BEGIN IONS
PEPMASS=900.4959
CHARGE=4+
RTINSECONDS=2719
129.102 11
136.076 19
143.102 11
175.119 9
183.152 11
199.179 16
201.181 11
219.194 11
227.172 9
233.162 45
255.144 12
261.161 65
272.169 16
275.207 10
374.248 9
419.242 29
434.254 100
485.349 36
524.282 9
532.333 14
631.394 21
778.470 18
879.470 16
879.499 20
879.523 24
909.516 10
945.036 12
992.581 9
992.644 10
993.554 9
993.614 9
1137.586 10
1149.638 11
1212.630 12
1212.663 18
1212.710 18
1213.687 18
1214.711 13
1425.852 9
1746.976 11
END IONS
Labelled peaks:
434.254 b1
261.161 LF internal
419.242 y3
631.394 y5
879.499 y7
136.076 imm(Y)
778.470 y6
1212.663 y10
272.169 y2
532.333 y4
945.036 b12^2+
255.144 y2-NH3
1746.976 b10
1137.586 b16^2+
909.516 b11^2+
175.119 y1
992.581 y8
Top candidate: (+304.21)-EPPLELK(+304.21)DTDAAVGDNIGYITFVLFPR
ID confidence: confident, 99%
Mods: an iTRAQ 8-plex tag on the N-terminus and an iTRAQ 8-plex tag on K7; Mass error: +0.0 ppm; Intensity explained: 54%; Cleavages seen: 14 of 26; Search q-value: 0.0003; Protein match: Arp2/3 complex 34 kDa subunit (ARPC2, A0ABI7YXA9); Protein positions: 204-230; Precursor neutral mass: 3597.954 Da

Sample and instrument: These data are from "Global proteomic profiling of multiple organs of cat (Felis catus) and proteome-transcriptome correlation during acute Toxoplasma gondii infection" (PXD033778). Biological source: Felis catus. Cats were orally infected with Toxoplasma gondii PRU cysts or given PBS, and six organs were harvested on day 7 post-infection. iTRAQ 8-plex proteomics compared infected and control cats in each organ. Sample conditions: time: 7 days post-infection. Digestion enzyme: trypsin. Instrument used: TripleTOF 5600.